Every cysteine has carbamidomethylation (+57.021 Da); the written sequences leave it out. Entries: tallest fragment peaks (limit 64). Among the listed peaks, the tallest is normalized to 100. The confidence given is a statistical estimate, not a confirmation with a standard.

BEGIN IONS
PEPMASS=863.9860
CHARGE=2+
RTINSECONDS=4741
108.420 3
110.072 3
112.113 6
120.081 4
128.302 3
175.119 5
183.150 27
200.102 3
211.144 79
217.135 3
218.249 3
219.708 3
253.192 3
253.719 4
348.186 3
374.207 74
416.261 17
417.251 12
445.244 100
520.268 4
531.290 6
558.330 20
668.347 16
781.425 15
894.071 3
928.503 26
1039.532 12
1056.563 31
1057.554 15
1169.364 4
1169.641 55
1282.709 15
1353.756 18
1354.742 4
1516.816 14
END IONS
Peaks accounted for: 175.12 y1, 416.26 y3, 531.29 y4, 668.35 y5, 781.43 y6, 928.50 y7, 1056.56 y8, 1169.64 y9, 1282.71 y10, 1353.76 y11, 1516.82 y12, 211.14 b2, 374.21 b3, 445.24 b4, 558.33 b5, 1039.53 y8-NH3, 520.27 y8-NH3++, 112.11 a1, 183.15 a2, 417.25 a4, 110.07 Imm-H, 120.08 Imm-F
Possible peptides: {"(+26.02)-LAYAIIQFLHDQLR": "good, 90%"}
Precursor error: +0.5 ppm | Share of listed intensity explained: 91% | Backbone bonds with an ion: 11 of 13 | Order not shown by the fragments: L1-A2, Q12-L13

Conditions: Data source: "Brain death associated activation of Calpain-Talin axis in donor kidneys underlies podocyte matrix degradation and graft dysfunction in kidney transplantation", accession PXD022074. The sample under study is from Homo sapiens. Experimental condition: run type: fraction series; material: kidney cortex biopsy, pooled; fraction: gel slice 16. Digestion of the proteins employed trypsin. For these measurements the instrument was Q Exactive HF.